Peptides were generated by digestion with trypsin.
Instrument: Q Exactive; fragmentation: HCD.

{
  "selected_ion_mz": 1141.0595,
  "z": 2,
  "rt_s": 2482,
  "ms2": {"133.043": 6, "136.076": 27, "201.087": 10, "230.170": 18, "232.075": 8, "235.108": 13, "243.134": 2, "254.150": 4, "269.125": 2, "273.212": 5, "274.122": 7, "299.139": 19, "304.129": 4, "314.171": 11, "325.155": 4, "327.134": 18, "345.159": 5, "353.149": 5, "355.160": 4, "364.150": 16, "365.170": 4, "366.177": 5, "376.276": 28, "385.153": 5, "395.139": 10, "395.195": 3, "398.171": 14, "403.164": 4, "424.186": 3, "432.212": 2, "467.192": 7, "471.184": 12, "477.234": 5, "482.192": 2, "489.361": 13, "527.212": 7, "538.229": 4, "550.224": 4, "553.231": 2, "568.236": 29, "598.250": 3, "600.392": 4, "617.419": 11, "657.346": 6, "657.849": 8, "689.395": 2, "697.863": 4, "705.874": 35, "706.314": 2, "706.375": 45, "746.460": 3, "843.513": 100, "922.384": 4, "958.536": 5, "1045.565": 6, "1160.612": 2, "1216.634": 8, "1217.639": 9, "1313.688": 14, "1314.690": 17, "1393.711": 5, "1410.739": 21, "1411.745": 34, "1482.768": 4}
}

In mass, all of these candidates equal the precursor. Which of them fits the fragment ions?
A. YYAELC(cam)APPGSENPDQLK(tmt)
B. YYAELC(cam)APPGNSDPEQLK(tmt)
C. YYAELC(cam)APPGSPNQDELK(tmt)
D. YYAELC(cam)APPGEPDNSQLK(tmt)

The peptide is YYAELC(cam)APPGNSDPEQLK(tmt) (B).

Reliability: 99%
Annotated peaks:
133.04,immonium C(cam)
136.08,immonium Y
201.09,int(AE)
230.17,whole tag
232.08,int(C(cam)A)
235.11,int(YA)
243.13,int(EL)
269.13,int(PGN)
274.12,int(LC(cam))
299.14,a2+
314.17,int(AEL)
327.13,b2+
345.16,int(LC(cam)A)
355.16,int(PEQ)
364.15,int(YAE)
366.18,int(PPGN)
376.28,y1+
385.15,int(ELC(cam)-H2O)
398.17,b3+
403.16,int(ELC(cam))
471.18,int(PGNSD)
477.23,int(YAEL)
489.36,y2+
527.21,b4+
568.24,int(PPGNSD)
600.39,y3-NH3+
617.42,y3+
657.35,y10++
657.85,y10++ isotope
705.87,y11++
706.38,y11++ isotope
746.46,y4+
843.51,y5+
958.54,y6+
1045.57,y7+
1216.63,y9+
1217.64,y9+ isotope
1313.69,y10+
1314.69,y10+ isotope
1393.71,y11-NH3+
1410.74,y11+
1411.75,y11+ isotope